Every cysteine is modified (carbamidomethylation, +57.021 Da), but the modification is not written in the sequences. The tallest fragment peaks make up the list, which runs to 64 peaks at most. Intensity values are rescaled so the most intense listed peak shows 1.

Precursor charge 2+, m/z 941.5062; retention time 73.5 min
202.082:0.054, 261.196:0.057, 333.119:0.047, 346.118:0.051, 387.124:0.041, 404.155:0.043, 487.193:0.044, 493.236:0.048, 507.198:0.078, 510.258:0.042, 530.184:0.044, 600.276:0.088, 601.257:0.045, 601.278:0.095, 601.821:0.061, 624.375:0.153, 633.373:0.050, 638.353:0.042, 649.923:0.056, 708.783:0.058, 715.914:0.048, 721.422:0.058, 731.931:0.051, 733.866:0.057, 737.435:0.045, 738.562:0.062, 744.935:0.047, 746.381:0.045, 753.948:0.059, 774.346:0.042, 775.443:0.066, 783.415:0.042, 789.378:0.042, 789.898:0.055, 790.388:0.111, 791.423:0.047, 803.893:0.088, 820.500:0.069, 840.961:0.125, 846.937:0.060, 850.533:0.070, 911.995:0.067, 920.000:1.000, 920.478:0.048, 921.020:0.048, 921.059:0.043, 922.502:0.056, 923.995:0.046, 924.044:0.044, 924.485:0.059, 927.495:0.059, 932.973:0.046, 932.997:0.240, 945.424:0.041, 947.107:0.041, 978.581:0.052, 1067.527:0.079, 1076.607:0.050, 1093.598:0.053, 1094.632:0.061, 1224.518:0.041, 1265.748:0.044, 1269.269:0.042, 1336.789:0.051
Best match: SNMATLK[Carbamyl]DQLIHNLLK
ID confidence: low
Explained peaks: y5 = 624.375, y7 +LI = 850.533, y8 +Q = 978.581, y13^2 = 775.443, y14^2 +M = 840.961, b2 +SN = 202.082, b3 +M = 333.119, b4 +A = 404.155, b7 +TLK[Carbamyl] = 789.378, y9-17 = 1076.607, b4-17 = 387.124, b5-18 = 487.193, b6-18 = 600.276, b6-17 = 601.257, b13-18^2 = 746.381, precursor-17^2 = 932.997

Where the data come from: Conditions of this sample: organism: Macaca fascicularis; material: sperm. Digestion enzyme: trypsin. Instrument: timsTOF Pro.